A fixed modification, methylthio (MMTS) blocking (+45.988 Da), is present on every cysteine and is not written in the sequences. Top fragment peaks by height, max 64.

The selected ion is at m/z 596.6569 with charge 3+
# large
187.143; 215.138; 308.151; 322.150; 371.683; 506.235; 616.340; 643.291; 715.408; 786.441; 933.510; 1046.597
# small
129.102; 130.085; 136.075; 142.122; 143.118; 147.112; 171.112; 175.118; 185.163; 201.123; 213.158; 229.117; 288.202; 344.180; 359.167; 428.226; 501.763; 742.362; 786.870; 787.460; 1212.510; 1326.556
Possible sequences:
1) RSDFHVLFAVAQELR [confident, 99%]
PTMs: none | Share of listed intensity explained: 59% | Bonds covered: 10 of 14 | From protein: Multifunctional protein URA2 (URA2, P07259) | Residues: 1921-1935 | Organism: Saccharomyces cerevisiae | Precursor neutral mass: 1786.949 Da
Interpreted peaks: 175.118 is y1, 288.202 is y2, 616.340 is y5, 715.408 is y6, 786.441 is y7, 933.510 is y8, 1046.597 is y9, 359.167 is b3, 506.235 is b4, 643.291 is b5, 322.150 is b5(2+), 742.362 is b6, 371.683 is b6(2+), 428.226 is b7(2+), 501.763 is b8(2+), 143.118 is internal AV-28, 171.112 is internal AV, 185.163 is internal VL-28, 213.158 is internal VL

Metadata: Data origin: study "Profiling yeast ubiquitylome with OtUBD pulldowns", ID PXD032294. The biological source of the sample is Saccharomyces cerevisiae. Experimental condition: material: whole cell lysate, affinity pulldown eluate; medium: YPD; time: mid-exponential phase. Proteolysis: trypsin. Data acquired on Q Exactive.